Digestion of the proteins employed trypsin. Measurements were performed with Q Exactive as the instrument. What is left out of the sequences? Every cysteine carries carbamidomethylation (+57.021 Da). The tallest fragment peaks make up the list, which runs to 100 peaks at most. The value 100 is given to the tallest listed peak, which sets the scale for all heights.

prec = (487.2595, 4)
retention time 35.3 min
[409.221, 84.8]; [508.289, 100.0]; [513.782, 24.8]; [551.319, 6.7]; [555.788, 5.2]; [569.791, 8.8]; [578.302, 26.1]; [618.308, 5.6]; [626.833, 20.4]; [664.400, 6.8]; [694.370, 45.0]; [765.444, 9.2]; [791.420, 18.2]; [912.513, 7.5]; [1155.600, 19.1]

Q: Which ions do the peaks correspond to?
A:
409.221  y3
508.289  y4
513.782  b8^2
569.791  b9-17^2
578.302  b9^2
626.833  b10^2
664.400  b5
694.370  y5
765.444  b6
791.420  y6
912.513  b7
1155.600  b9

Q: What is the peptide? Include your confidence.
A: VKHWITFNEPWVFSR (prob. 99%)

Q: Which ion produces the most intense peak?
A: The peak at m/z 508.289 is the ion y4, which here means the last 4 residues (VFSR), charge 1+.